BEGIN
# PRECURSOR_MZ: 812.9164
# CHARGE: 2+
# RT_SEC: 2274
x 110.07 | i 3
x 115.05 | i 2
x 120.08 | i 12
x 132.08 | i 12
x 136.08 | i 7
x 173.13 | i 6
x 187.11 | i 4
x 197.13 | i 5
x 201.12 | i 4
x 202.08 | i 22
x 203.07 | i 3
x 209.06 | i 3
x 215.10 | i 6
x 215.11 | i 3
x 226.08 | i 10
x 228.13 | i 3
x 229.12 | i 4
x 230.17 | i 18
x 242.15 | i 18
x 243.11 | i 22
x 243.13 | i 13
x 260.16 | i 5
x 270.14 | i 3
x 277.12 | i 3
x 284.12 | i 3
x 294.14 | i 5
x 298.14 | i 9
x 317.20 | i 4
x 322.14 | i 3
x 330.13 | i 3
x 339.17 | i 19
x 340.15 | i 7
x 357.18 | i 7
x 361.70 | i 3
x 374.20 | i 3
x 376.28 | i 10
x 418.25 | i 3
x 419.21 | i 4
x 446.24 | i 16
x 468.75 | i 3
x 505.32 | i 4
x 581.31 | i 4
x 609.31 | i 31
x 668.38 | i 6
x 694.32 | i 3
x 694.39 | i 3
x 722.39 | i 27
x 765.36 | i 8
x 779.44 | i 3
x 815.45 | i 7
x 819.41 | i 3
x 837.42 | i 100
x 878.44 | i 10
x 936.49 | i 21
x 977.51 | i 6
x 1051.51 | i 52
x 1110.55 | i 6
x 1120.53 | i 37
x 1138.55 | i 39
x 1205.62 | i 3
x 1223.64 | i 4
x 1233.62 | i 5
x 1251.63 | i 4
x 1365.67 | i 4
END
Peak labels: 837.42 b5; 1051.51 b7; 1138.55 b8; 1120.53 b8-H2O; 609.31 b3; 722.39 b4; 243.11 int NQ; 936.49 b6; 242.15 y2-H2O; 230.17 tag ion; 446.24 b2; 243.13 y2-NH3; 136.08 immonium Y; 357.18 y3-NH3; 1110.55 a8; 215.10 int DV; 173.13 int SI-CO; 1233.62 b9-H2O; 260.16 y2; 581.31 a3; 229.12 int LD; 1223.64 a9; 317.20 b1; 187.11 int DV-CO; 1251.63 b9; 1365.67 b10; 201.12 int SI; 215.11 int NQ-CO; 228.13 int IN; 203.07 int DS; 374.20 y3; 330.13 int DVD; 819.41 b5-H2O; 418.25 a2
Peptide matches:
1) [+229.1629]-SEYLDVDSINQL (prob. 0.65)
2) [+229.1629]-SEYLDVDSINQI (prob. 0.35)
These differ only by I and L, which have the same mass.
Neutral mass: 1623.818 Da

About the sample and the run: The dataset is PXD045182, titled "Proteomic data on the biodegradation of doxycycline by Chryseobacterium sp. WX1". Taxon: Chryseobacterium sp. P567. Conditions of this sample: strain: WX1; material: cells; time: 24 h; medium: doxycycline degradation medium. Proteolysis: trypsin. Instrument and fragmentation method: Orbitrap Exploris 480, HCD.